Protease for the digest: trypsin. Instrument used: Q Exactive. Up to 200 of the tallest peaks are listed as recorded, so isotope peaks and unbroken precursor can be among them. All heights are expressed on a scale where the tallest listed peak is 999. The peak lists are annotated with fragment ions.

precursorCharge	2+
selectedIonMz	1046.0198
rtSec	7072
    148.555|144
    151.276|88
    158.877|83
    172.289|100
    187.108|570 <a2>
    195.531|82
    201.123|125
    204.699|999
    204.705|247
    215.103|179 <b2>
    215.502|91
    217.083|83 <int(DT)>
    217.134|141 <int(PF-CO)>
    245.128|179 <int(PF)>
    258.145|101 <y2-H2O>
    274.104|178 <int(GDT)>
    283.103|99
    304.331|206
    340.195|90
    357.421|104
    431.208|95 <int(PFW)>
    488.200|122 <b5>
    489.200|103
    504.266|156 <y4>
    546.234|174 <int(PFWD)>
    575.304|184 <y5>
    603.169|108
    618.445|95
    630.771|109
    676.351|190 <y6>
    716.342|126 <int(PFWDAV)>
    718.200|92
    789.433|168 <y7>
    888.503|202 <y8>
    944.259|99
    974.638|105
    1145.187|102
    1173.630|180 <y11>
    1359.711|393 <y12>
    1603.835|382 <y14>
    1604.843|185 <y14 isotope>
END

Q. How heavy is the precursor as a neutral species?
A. 2090.025 Da. Working: subtract the proton mass 1.00728 from the m/z, then multiply by 2.

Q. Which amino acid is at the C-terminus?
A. K (lysine).

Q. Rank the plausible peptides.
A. DVGDTPFWDAVVITALDEK
Est. probability: 99%

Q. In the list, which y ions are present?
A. y4, y5, y6, y7, y8, y11, y12 and y14.

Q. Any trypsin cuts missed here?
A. None present.

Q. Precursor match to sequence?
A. The computed m/z is 1046.0177; the error is therefore +2.0 ppm.